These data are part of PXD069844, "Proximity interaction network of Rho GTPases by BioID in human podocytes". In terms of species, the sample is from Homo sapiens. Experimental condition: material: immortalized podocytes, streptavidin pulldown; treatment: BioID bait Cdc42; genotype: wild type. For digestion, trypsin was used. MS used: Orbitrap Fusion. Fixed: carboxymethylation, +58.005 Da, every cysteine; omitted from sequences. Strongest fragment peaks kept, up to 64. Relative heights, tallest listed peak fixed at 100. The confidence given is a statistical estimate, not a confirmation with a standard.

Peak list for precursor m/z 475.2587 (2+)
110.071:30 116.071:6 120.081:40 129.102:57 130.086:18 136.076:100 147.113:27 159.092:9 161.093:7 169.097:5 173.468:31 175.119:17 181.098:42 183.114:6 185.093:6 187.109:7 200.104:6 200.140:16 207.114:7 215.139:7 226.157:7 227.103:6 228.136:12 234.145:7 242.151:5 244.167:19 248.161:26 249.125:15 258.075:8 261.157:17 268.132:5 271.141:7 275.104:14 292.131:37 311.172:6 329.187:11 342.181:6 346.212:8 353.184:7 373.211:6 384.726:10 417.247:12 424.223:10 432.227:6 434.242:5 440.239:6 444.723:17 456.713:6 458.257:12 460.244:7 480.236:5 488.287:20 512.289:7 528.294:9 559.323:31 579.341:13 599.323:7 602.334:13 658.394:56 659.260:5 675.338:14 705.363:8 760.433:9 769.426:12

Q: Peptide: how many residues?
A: The peptide has 9 residues.

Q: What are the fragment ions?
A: 129.102 is y1-H2O; 130.086 is y1-NH3; 136.076 is imm. Y; 147.113 is y1; 200.140 is y2-H2O; 242.151 is int(VAA); 271.141 is int(AAQ); 275.104 is b2-NH3; 292.131 is b2; 329.187 is y3-NH3; 342.181 is int(AAAQ); 346.212 is y3; 417.247 is y4; 488.287 is y5; 559.323 is y6; 658.394 is y7; 769.426 is y8-NH3

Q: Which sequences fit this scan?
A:
1. YQVAAAQAK: 0.99

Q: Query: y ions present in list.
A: y1, y3, y4, y5, y6 and y7.

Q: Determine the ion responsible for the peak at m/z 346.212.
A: The ion y3 gives the peak at m/z 346.212; it corresponds to the last 3 residues (QAK), charge 1+.